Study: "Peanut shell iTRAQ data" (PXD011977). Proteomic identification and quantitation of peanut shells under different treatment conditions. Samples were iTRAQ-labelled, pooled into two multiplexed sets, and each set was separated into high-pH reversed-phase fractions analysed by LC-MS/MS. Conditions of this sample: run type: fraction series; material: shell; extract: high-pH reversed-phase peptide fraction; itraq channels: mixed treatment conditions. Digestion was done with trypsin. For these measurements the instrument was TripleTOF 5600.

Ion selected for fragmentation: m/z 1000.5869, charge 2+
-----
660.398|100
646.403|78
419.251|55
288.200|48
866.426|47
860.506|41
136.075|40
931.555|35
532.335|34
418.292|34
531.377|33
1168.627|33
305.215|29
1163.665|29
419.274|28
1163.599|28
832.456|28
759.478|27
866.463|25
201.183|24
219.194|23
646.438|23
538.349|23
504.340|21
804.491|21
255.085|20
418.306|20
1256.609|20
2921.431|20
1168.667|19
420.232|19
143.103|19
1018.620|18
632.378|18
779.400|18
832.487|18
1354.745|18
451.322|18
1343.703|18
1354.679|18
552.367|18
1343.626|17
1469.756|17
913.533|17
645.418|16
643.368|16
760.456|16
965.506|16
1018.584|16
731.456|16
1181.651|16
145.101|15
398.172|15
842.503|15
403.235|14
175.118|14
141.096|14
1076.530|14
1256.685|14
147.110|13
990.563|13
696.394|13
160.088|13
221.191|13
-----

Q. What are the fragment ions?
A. 136.075 (Y immonium); 305.215 (intact tag); 418.292 (b1); 451.322 (y1); 531.377 (b2); 552.367 (y2); 646.403 (b3); 804.491 (a4); 832.487 (b4); 1168.667 (y8); 1354.745 (y9); 1469.756 (y10)

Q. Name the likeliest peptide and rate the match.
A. (+304.21)-LIDWPEGGYLTK(+304.21) (0.99)